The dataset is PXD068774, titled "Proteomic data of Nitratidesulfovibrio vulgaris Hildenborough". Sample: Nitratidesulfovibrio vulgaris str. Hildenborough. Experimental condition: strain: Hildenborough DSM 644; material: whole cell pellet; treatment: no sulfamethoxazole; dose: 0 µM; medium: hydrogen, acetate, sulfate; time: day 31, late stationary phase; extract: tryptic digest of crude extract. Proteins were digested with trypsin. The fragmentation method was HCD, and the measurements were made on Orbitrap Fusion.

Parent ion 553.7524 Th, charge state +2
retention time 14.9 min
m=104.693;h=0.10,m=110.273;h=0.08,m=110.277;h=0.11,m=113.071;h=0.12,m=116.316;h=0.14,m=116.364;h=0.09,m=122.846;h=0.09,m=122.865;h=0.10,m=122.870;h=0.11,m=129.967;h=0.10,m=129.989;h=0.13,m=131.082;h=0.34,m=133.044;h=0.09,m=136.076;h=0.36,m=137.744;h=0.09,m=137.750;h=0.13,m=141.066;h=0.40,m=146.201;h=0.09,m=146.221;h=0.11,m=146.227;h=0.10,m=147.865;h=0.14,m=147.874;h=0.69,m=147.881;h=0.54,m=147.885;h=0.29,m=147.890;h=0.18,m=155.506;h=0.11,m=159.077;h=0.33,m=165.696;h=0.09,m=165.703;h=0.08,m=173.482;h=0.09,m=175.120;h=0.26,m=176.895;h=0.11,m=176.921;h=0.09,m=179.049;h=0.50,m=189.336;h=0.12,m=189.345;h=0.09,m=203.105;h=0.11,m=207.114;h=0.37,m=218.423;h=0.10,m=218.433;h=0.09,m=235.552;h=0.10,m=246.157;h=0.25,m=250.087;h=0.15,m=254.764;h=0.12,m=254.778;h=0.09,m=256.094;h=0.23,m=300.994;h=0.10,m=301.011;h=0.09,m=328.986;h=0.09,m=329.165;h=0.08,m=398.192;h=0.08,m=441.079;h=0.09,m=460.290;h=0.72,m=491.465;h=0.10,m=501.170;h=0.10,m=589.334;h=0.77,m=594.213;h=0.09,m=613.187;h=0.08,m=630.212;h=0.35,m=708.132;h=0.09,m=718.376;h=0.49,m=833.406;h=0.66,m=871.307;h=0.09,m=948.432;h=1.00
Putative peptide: GTDDEETIAR
How sure: very high, 99%
PTMs: none
Formula: C43H71N13O21
Protein's organism: Nitratidesulfovibrio vulgaris
Order taken from the database: G1-T2, T7-I8
Labelled peaks: 948.432 y8, 589.334 y5, 460.290 y4, 833.406 y7, 718.376 y6, 141.066 b2-H2O, 131.082 a2, 159.077 b2, 175.120 y1, 246.157 y2, 256.094 b3-H2O